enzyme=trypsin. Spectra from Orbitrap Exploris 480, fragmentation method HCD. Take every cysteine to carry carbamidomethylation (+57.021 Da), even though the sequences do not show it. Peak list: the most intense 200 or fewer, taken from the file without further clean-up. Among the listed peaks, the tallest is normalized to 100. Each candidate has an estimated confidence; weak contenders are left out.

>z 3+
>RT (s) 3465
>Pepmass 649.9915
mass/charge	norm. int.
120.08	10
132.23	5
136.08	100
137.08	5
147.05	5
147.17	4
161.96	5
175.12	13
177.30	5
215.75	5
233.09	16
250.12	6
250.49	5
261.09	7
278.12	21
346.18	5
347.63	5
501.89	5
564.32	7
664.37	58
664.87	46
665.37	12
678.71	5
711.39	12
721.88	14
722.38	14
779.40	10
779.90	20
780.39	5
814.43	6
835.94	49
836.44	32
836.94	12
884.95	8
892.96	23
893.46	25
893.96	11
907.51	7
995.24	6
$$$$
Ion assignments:
175.12,y1 +R
564.32,y4 +IFE
711.39,y5 +F
907.51,y7 +PV
664.37,y10 2+ +YRT
721.88,y11 2+ +D
779.40,y12 2+ +D
835.94,y13 2+ +L
892.96,y14 2+ +N
278.12,b2 +YN
261.09,b2-NH3
250.12,a2
120.08,imm(F)
136.08,imm(Y)
137.08,imm(Y) 13C
664.87,y10 2+ 13C
665.37,y10 2+ 13C2
722.38,y11 2+ 13C
836.44,y13 2+ 13C
836.94,y13 2+ 13C2
893.46,y14 2+ 13C
893.96,y14 2+ 13C2
Likeliest peptide: YNLDDYRTPVFIFER (0.99)
Chemical formula: C91H130N22O26 | Mass error: +0.0 ppm | Backbone bonds with an ion: 9 of 14 | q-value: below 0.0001 | Neutral mass: 1946.953 Da | Stretches of unproven order: Y6-T8, P9-V10, I12-E14